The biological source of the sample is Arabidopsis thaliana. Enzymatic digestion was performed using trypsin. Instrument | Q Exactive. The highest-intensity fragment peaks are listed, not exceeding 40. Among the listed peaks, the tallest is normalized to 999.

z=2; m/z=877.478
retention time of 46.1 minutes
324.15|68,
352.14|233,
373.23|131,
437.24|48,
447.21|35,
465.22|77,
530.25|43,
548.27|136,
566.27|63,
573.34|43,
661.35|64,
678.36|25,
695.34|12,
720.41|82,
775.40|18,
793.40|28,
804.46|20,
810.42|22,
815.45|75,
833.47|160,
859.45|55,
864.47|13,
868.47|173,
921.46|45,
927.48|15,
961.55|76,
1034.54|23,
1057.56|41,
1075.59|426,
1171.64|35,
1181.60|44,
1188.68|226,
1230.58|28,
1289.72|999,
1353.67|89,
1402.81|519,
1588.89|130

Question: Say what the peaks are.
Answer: [(373.23, "y(3)"), (573.34, "y(5)"), (720.41, "y(6)"), (961.55, "y(8)"), (1075.59, "y(9)"), (1188.68, "y(10)"), (1289.72, "y(11)"), (1402.81, "y(12)"), (1588.89, "y(13)"), (352.14, "b(2)"), (465.22, "b(3)"), (566.27, "b(4)"), (793.40, "b(6)"), (921.46, "b(7)"), (1034.54, "b(8)"), (1181.60, "b(9)"), (1057.56, "y(9)-H2O"), (1171.64, "y(10)-NH3"), (447.21, "b(3)-H2O"), (548.27, "b(4)-H2O"), (661.35, "b(5)-H2O"), (775.40, "b(6)-H2O"), (324.15, "a(2)"), (437.24, "a(3)"), (868.47, "p-H2O^2+")]

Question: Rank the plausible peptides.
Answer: [Formyl]-HWITINQLFTVPTR, 0.85; else something else, 0.15